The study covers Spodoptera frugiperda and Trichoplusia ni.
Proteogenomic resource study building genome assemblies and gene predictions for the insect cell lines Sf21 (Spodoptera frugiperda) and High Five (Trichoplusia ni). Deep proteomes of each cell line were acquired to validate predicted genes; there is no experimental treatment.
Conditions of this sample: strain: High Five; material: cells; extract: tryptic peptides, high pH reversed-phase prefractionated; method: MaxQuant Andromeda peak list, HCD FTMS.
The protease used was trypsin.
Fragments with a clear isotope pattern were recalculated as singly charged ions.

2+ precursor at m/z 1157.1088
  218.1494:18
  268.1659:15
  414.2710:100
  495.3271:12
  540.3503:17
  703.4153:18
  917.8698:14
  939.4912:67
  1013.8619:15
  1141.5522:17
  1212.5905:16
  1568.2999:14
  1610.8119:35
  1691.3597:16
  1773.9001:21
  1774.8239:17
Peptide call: KANLLYGIIDASN(deam)GFYSAPVAK [fairly high]
Mods: deamidation on N13; Theoretical neutral mass: 2312.2052 Da; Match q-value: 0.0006; From protein: Phosphoserine aminotransferase (LOC113500574, A0A7E5W997); Neutral mass: 2312.203 Da; Residues whose order the peaks leave open: K1-L5, G7-D10, S12-N13, G14-A18, P19-V20, A21-K22
Ions assigned:
  218.1494:18 "y2"
  268.1659:15 "int. APV"
  414.2710:100 "y4"
  495.3271:12 "?"
  540.3503:17 "b5"
  703.4153:18 "b6"
  917.8698:14 "?"
  939.4912:67 "y9"
  1013.8619:15 "?"
  1141.5522:17 "y11"
  1212.5905:16 "y12"
  1568.2999:14 "?"
  1610.8119:35 "y16"
  1691.3597:16 "?"
  1773.9001:21 "?"
  1774.8239:17 "?"